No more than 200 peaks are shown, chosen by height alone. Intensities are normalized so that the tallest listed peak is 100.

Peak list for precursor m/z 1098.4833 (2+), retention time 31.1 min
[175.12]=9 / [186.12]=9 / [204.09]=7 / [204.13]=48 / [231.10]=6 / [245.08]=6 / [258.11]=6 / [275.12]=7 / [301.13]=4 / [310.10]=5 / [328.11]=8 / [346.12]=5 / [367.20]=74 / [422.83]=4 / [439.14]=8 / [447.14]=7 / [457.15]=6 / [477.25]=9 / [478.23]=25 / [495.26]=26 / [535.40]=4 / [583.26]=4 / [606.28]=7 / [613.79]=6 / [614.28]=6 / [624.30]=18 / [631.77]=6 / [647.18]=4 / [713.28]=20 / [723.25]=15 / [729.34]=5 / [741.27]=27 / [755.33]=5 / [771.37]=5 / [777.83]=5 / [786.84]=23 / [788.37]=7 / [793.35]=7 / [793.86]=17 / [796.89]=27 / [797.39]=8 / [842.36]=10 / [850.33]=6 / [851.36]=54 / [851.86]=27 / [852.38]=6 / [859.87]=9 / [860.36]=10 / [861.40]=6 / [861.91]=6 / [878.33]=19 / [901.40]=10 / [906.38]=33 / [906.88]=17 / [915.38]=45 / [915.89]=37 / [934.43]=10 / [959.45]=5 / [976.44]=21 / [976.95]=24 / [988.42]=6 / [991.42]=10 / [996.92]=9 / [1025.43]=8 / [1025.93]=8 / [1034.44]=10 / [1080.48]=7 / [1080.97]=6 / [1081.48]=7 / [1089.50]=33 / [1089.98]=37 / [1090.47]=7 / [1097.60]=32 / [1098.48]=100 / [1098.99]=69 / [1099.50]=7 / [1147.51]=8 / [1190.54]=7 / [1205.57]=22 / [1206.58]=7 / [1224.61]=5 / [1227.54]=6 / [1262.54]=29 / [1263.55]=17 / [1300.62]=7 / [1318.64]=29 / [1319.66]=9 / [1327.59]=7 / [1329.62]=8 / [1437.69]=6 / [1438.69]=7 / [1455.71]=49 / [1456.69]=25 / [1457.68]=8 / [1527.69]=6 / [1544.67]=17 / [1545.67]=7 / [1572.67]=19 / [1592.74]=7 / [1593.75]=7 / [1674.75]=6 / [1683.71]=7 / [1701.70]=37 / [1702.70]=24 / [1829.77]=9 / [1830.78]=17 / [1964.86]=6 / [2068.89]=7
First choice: EDTEEHHLRDYFEQYGK - 0.99
Mods: none | Calculated mass: 2194.9556 Da | Intensity explained: 69% | Observed mass: 2194.952 Da | Residues whose order the peaks leave open: E1-D2
Matched peaks: 204.13 -> y_2 +GK | 367.20 -> y_3 +Y | 495.26 -> y_4 +Q | 624.30 -> y_5 +E | 771.37 -> y_6 +F | 934.43 -> y_7 +Y | 1205.57 -> y_9 +RD | 1318.64 -> y_10 +L | 1455.71 -> y_11 +H | 1592.74 -> y_12 +H | 796.89 -> y_12 2+ | 861.40 -> y_13 2+ +E | 976.44 -> y_15 2+ +TE | 245.08 -> b_2 +ED | 346.12 -> b_3 +T | 741.27 -> b_6 +EEH | 878.33 -> b_7 +H | 991.42 -> b_8 +L | 1147.51 -> b_9 +R | 1262.54 -> b_10 +D | 631.77 -> b_10 2+ | 1572.67 -> b_12 +YF | 786.84 -> b_12 2+ | 1701.70 -> b_13 +E | 851.36 -> b_13 2+ | 1829.77 -> b_14 +Q | 915.38 -> b_14 2+ | 996.92 -> b_15 2+ +Y | 1025.43 -> b_16 2+ +G | 186.12 -> y_2-H2O | 477.25 -> y_4-H2O | 478.23 -> y_4-NH3 | 606.28 -> y_5-H2O | 1300.62 -> y_10-H2O | 1437.69 -> y_11-H2O | 1438.69 -> y_11-NH3 | 788.37 -> y_12-NH3 2+ | 328.11 -> b_3-H2O | 457.15 -> b_4-H2O | 723.25 -> b_6-H2O | 777.83 -> b_12-H2O 2+ | 1683.71 -> b_13-H2O | 842.36 -> b_13-H2O 2+ | 906.38 -> b_14-H2O 2+ | 988.42 -> b_15-NH3 2+ | 850.33 -> a_7 | 1544.67 -> a_12 | 1089.50 -> parent-H2O 2+ | 1089.98 -> parent-NH3 2+ | 231.10 -> internal TE | 258.11 -> internal EQ | 275.12 -> internal HH | 797.39 -> y_12 2+ iso1 | 851.86 -> b_13 2+ iso1 | 861.91 -> y_13 2+ iso1 | 906.88 -> b_14-H2O 2+ iso1 | 915.89 -> b_14 2+ iso1 | 1025.93 -> b_16 2+ iso1 | 1090.47 -> parent-NH3 2+ iso1 | 1206.58 -> y_9 iso1 | 1263.55 -> b_10 iso1 | 1319.66 -> y_10 iso1 | 1545.67 -> a_12 iso1 | 1593.75 -> y_12 iso1 | 1702.70 -> b_13 iso1 | 1830.78 -> b_14 iso1

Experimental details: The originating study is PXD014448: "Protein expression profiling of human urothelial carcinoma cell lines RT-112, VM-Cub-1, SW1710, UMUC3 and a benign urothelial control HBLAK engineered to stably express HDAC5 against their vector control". Sampled organism(s): Homo sapiens. Sample conditions: strain: UM-UC-3; material: cultured cells; genotype: HDAC5 overexpression (lentiviral); health: urothelial carcinoma; medium: DMEM GlutaMAX with 10% fetal calf serum. The enzyme used for digestion was trypsin. The peptide ions were fragmented by HCD; the mass spectrometer was Q Exactive.